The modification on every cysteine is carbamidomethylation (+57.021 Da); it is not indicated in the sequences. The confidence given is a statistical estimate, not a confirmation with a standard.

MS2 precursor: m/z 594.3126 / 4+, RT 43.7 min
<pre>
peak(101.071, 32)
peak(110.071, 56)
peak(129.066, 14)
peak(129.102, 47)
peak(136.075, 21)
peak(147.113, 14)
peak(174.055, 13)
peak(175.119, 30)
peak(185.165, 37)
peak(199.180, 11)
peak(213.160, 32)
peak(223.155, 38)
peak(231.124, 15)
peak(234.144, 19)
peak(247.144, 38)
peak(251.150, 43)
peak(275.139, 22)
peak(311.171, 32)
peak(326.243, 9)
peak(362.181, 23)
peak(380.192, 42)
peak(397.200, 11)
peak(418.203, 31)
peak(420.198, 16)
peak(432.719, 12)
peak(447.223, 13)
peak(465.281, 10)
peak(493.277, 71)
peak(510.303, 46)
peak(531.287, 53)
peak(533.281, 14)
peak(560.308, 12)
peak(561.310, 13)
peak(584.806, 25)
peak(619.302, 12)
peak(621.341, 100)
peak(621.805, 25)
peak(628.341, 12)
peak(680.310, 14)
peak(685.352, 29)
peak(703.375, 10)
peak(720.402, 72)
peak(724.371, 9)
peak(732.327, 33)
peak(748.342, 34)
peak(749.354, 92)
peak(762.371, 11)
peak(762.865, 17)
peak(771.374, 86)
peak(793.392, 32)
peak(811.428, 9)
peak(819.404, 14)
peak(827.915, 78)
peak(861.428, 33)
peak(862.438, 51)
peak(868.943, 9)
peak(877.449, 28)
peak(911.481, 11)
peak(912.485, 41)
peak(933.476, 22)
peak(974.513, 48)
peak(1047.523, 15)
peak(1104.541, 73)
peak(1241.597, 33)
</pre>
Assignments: y1 +R = 175.119, y3 +NE = 418.203, y4 +L = 531.287, y5 +W[Dioxidation] = 749.354, y6 +L = 862.438, y7 +A = 933.476, y8 +N = 1047.523, y9 +G = 1104.541, y10 +H = 1241.597, y11^2 +K = 685.352, y13^2 +GD = 771.374, y14^2 +L = 827.915, y15^2 +V = 877.449, b2 +HI = 251.150, b3 +E = 380.192, b4 +I = 493.277, b4^2 = 247.144, b5^2 +Q = 311.171, b6 +V = 720.402, y5-NH3 = 732.327, y13-H2O^2 = 762.371, y13-NH3^2 = 762.865, y14-NH3^2 = 819.404, y15-NH3^2 = 868.943, b3-H2O = 362.181, b6-NH3 = 703.375, a2 = 223.155, a4 = 465.281, VL-CO internal = 185.165, VL internal = 213.160, Q immonium = 101.071, H immonium = 110.071
Best hit: HIEIQVLGDKHGNALW[Dioxidation]LNER
Confidence in the match: 0.90
Formula: C104H164N32O32; Theoretical neutral mass: 2373.2189 Da; Mass error: +1.0 ppm; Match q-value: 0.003; Organism: Homo sapiens; Stretches of unproven order: H1-I2, G8-D9, N18-E19

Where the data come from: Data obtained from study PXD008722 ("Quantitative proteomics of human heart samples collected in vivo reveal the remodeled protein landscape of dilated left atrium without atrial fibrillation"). Derived from Homo sapiens. Sample details: material: right atrium biopsy; clinical group: mitral valve regurgitation; fraction: 4. The proteins had been digested by trypsin. Precursors were fragmented using HCD; instrument: Q Exactive.